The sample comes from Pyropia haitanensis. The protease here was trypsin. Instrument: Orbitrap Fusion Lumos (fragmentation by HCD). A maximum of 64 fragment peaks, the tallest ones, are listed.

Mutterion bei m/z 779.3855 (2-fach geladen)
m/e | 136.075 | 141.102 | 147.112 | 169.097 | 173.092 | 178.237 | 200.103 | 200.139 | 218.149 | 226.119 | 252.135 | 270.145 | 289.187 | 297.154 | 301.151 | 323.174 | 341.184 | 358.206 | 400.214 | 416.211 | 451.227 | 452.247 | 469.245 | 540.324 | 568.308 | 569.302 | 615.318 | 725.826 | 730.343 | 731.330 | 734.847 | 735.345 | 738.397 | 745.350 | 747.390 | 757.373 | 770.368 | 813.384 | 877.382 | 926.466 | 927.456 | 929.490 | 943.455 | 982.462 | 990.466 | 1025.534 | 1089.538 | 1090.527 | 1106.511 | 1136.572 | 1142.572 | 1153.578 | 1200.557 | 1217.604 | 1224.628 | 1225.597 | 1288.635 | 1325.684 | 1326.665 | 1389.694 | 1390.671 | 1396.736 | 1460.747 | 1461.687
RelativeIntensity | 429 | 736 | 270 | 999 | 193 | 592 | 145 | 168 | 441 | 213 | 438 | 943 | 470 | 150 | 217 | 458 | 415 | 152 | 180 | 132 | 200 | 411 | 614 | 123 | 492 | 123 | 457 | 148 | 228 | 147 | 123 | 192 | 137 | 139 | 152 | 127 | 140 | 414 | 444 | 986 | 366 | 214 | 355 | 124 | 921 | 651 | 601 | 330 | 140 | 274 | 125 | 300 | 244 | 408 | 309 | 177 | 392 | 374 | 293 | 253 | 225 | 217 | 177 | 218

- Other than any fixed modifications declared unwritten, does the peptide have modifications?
  Yes, the following: oxidation on M8.

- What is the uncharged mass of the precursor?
  The value is 1556.756 Da, the product of (m/z − 1.00728) and 2.

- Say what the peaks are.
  [(147.112, "y1"), (218.149, "y2"), (289.187, "y3"), (452.247, "y4"), (615.318, "y5"), (730.343, "y6"), (877.382, "y7"), (990.466, "y8"), (1089.538, "y9"), (1217.604, "y10"), (1288.635, "y11"), (1389.694, "y12"), (169.097, "b2"), (270.145, "b3"), (341.184, "b4"), (469.245, "b5"), (568.308, "b6"), (943.455, "b9"), (1106.511, "b10"), (200.139, "y2-H2O"), (813.384, "y7-CH4SO"), (926.466, "y8-CH4SO"), (1025.534, "y9-CH4SO"), (1200.557, "y10-NH3"), (1224.628, "y11-CH4SO"), (1325.684, "y12-CH4SO"), (252.135, "b3-H2O"), (323.174, "b4-H2O"), (451.227, "b5-H2O"), (141.102, "a2"), (747.390, "precursor-CH4SO++"), (770.368, "precursor-H2O++"), (173.092, "int. AT"), (200.103, "int. AQ"), (301.151, "int. TAQ"), (136.075, "immonium Y")]

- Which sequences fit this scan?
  {"PATAQVLM(ox)DYYAAK": "99%"}

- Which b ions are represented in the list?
  b2, b3, b4, b5, b6, b9 and b10.

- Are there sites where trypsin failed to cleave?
  Count: 0.

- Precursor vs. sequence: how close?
  The calculated m/z is 779.3845, so the error is +1.3 ppm.

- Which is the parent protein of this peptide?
  Sulfate adenylyltransferase (atps, Q60FC6, Pyropia yezoensis), residues 401 to 414 (shared; other genes: 1).